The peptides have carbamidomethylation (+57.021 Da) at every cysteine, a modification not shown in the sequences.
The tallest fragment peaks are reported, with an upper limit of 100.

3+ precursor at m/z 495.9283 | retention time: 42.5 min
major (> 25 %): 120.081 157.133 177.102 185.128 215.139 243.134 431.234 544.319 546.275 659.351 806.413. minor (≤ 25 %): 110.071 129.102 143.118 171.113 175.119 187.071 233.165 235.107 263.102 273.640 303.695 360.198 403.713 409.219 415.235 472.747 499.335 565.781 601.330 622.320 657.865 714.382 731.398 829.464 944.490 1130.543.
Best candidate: LELGEDGLIHAYR (confident)
Modifications: none
Elemental formula: C66H104N18O21
Monoisotopic mass: 1484.7623 Da
Explained intensity: 43%
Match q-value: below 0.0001
From protein: SnoaL-like domain-containing protein (RAM_15740, A0A9R0U8G1)
Position in protein: 108-120
Neutral mass: 1484.763 Da
Residues the ladder does not order: L1-E2, G4-E5, G7-L8, A11-Y12
Assignments: y1 +R = 175.119, y3 +AY = 409.219, y4 +H = 546.275, y4^2+ = 273.640, y5 +I = 659.351, y7 +GL = 829.464, y7^2+ = 415.235, y8 +D = 944.490, y8^2+ = 472.747, y10 +GE = 1130.543, y10^2+ = 565.781, y11^2+ +L = 622.320, b2 +LE = 243.134, a2 = 215.139, int. LG-CO = 143.118, int. LG = 171.113, int. GE = 187.071, int. AY = 235.107, Imm-H = 110.071

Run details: Organism: Amycolatopsis mediterranei S699. Experimental condition: material: cells. Digestion protease: trypsin. Instrument: Q Exactive.